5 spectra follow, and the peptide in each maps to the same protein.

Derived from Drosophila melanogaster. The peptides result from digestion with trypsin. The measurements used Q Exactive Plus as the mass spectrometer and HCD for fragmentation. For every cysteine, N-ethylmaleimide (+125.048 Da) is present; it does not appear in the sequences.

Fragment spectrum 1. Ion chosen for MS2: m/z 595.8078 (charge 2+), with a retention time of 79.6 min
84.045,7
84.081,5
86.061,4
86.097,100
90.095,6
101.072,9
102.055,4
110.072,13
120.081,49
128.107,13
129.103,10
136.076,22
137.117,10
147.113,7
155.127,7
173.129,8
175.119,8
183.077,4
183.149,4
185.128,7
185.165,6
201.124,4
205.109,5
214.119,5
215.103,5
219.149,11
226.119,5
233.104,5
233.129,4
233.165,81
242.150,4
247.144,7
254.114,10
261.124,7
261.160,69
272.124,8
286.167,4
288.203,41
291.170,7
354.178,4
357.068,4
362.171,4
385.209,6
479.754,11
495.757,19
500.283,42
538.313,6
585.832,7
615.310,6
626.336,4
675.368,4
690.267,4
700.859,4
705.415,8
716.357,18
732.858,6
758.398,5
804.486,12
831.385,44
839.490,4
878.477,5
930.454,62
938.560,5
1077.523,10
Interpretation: IFVDTDPDIR
Estimated confidence: 99%
Peak assignments: immonium L/I at 86.097, a2 at 233.165, b2 at 261.160, y8 at 930.454, immonium F at 120.081, y7 at 831.385, y4 at 500.283, y2 at 288.203, y6 at 716.357, int FV-CO at 219.149, y9 at 1077.523, y1 at 175.119, int FV at 247.144, y5 at 615.310, int VD at 215.103, int FVD at 362.171

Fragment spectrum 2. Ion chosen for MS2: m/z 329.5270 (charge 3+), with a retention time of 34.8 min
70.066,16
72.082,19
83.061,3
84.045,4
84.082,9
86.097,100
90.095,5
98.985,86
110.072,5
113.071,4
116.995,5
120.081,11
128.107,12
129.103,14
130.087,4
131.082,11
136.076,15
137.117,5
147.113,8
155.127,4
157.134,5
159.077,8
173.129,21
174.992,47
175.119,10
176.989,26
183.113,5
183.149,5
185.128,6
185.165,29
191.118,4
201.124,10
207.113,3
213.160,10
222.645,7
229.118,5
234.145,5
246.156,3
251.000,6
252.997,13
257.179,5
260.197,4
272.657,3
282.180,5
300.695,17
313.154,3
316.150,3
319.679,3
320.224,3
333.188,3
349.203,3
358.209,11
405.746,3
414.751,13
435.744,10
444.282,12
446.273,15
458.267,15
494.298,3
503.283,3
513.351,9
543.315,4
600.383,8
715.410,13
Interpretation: ASLDSPLKR
Estimated confidence: 99%
Peak assignments: immonium L/I at 86.097, y5(2+) at 300.695, immonium P at 70.066, y8(2+) at 458.267, y7(2+) at 414.751, y6 at 715.410, y6(2+) at 358.209, a2 at 131.082, y1 at 175.119, immonium K-NH3 at 84.082, y4 at 513.351, b2 at 159.077, y5 at 600.383, y4(2+) at 257.179, int SLD at 316.150, y6-H2O(2+) at 349.203, y7-H2O(2+) at 405.746

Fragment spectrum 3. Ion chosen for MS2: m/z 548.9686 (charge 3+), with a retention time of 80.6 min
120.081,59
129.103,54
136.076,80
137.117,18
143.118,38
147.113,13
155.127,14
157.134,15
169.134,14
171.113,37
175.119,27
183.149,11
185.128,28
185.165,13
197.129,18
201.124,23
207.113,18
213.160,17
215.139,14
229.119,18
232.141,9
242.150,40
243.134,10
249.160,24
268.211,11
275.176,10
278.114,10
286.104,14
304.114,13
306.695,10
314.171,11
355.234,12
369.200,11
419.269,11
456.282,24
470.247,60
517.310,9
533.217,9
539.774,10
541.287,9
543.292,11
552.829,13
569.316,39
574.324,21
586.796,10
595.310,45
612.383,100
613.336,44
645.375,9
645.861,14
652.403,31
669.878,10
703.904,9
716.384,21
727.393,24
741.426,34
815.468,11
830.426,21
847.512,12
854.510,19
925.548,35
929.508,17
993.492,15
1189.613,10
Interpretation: KVEVPVYNFVTHGR
Estimated confidence: 99%
Peak assignments: immonium Y at 136.076, y4 at 470.247, immonium F at 120.081, y10(2+) at 595.310, y5 at 569.316, b6 at 652.403, y1 at 175.119, b4 at 456.282, y6 at 716.384, y7 at 830.426, b8 at 929.508, y8 at 993.492, precursor-NH3(3+) at 543.292, y3 at 369.200, b7 at 815.468, y10-NH3(2+) at 586.796, y10 at 1189.613, y2 at 232.141

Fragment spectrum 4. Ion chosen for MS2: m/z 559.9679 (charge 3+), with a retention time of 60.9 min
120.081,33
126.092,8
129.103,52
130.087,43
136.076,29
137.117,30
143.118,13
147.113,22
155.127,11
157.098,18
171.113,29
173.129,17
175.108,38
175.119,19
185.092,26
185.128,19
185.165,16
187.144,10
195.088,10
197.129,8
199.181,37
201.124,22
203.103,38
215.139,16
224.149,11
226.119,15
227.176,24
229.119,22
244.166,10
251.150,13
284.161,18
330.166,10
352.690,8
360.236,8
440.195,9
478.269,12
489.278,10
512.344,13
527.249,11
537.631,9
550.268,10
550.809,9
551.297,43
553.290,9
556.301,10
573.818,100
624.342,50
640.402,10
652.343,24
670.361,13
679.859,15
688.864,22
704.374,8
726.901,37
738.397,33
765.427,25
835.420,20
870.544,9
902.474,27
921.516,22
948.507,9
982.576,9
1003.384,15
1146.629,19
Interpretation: TTVETPQGVLYEGKR
Estimated confidence: 99%
Peak assignments: y10(2+) at 573.818, y11(2+) at 624.342, a2 at 175.108, b2 at 203.103, y13(2+) at 738.397, immonium Y at 136.076, b2-H2O at 185.092, y6 at 765.427, y5 at 652.343, y8 at 921.516, y12(2+) at 688.864, y10 at 1146.629, y1 at 175.119, b3-H2O at 284.161, y12-H2O(2+) at 679.859, int TVE at 330.166, y4 at 489.278, y3 at 360.236

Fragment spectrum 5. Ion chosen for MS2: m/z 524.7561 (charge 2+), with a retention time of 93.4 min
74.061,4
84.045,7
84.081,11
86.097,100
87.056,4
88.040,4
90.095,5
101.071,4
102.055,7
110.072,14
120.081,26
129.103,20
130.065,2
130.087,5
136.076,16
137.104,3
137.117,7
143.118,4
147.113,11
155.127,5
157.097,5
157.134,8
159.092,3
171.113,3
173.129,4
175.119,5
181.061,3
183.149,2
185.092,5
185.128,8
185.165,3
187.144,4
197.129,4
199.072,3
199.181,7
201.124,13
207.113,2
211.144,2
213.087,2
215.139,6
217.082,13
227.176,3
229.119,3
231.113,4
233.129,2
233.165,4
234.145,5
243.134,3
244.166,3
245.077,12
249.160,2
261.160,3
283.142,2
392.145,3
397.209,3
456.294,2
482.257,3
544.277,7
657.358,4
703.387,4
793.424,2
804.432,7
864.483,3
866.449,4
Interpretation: DEFIFYSK
Estimated confidence: 99%
Peak assignments: immonium L/I at 86.097, immonium F at 120.081, y1-H2O at 129.103, immonium Y at 136.076, a2 at 217.082, b2 at 245.077, immonium K-NH3 at 84.081, y1 at 147.113, immonium E-H2O at 84.045, y4 at 544.277, immonium E at 102.055, y6 at 804.432, y1-NH3 at 130.087, y2 at 234.145, a1 at 88.040, y5 at 657.358, int FI-CO at 233.165, int FI at 261.160, y3 at 397.209, b3 at 392.145

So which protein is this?
Uridine kinase (l(2)k01209, Q8MQK4).

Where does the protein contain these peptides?
ASLDSPLKR (129-137), KVEVPVYNFVTHGR (265-278), IFVDTDPDIR (312-321), DEFIFYSK (436-443), TTVETPQGVLYEGKR (462-476).

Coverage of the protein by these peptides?
Of the 626 residues in the protein, the peptides cover 56, or 9%.